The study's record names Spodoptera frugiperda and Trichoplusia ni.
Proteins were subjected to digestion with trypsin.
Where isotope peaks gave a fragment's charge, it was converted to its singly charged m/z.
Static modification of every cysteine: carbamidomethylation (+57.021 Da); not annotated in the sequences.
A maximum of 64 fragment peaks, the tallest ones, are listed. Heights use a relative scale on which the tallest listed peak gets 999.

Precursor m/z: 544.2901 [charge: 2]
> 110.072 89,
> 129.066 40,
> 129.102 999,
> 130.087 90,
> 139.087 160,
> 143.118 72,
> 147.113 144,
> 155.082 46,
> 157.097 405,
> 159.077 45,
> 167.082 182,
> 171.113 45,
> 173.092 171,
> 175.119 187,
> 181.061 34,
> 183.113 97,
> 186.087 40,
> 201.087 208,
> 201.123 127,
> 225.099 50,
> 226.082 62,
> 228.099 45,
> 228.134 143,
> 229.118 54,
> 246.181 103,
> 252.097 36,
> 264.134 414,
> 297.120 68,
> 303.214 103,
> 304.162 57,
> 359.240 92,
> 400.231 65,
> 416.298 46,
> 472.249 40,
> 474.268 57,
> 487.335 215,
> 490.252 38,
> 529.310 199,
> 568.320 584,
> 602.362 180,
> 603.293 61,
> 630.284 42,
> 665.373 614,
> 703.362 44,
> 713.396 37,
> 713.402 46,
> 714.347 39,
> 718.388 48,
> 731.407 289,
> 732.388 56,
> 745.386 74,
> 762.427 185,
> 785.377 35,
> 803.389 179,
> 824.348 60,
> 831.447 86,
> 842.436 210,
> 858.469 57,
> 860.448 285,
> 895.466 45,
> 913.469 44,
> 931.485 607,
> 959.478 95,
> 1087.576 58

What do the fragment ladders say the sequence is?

The precursor ion (m/z 544.2901, charge 2+) has a neutral mass of 1086.566 Da.

y ions read from the C-terminal end; the starting point is water plus a proton (19.018):
y1 147.113: +128.095 = K
y2 303.214: +156.101 = R
y3 416.298: +113.084 = L/I
y4 487.335: +71.037 = A
y5 602.362: +115.027 = D
y6 731.407: +129.045 = E
y7 860.448: +129.041 = E
y8 931.485: +71.037 = A
From the final y ion to the whole peptide (MH+): 156.09 = perhaps R, or G + V (order unknown)

The b series is read from the N-terminus and starts from a proton (1.007):
b(n) 157.097: +156.090 = perhaps R, or G + V (order unknown)
b(n) 228.134: +71.037 = A

What the steps support is [gap 156.090]AEEDALRK; they leave the rest open. L = Leu or Ile.

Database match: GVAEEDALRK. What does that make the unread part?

GV accounts for the 156.090 gap (calc. 156.090).
Peptide mass: 1086.567 Da (calculated).

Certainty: 0.99
Labelled peaks: 129.102 a2, 130.087 y1-NH3, 139.087 b2-H2O, 143.118 int. VA-CO, 147.113 y1, 157.097 b2, 171.113 int. VA, 173.092 int. AE-CO, 201.087 int. AE, 228.134 b3, 303.214 y2, 416.298 y3, 487.335 y4, 602.362 y5, 713.396 y6-H2O, 731.407 y6, 842.436 y7-H2O, 860.448 y7, 913.469 y8-H2O, 931.485 y8, 1087.576 precursor